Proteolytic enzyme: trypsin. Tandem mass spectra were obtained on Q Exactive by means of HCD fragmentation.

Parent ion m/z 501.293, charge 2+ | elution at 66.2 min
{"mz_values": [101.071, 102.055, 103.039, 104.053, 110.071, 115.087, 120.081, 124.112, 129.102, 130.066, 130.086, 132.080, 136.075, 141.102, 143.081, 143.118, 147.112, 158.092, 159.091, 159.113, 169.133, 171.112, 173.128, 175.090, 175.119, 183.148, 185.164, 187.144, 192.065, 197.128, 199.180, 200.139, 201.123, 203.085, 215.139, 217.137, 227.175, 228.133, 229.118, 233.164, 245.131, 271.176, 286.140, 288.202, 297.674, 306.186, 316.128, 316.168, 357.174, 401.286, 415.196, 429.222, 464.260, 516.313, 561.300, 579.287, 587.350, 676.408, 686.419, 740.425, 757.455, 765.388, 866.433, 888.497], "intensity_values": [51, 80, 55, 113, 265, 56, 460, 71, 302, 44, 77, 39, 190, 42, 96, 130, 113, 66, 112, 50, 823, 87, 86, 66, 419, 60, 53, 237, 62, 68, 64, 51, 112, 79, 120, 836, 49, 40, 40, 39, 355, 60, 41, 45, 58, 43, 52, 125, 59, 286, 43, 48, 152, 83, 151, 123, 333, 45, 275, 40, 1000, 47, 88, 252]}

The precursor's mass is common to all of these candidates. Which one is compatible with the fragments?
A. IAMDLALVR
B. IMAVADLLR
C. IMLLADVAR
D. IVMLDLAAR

B, i.e. IMAVADLLR. A count of matched b and y ions gives 4 for A, 10 for B, 4 for C and 2 for D.

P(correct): 99%
Fragment ions: 104.05 is immonium M, 143.12 is internal AV-28, 158.09 is y1-17, 171.11 is internal AV, 175.09 is internal MA-28, 175.12 is y1, 199.18 is internal LL-28, 201.12 is internal DL-28, 203.09 is internal MA, 217.14 is a2, 227.18 is internal LL, 229.12 is internal DL, 245.13 is b2, 271.18 is y2-17, 286.14 is internal VAD, 288.20 is y2, 316.17 is b3, 357.17 is internal AVAD, 401.29 is y3, 516.31 is y4, 587.35 is y5, 686.42 is y6, 740.43 is y7-17, 757.46 is y7, 888.50 is y8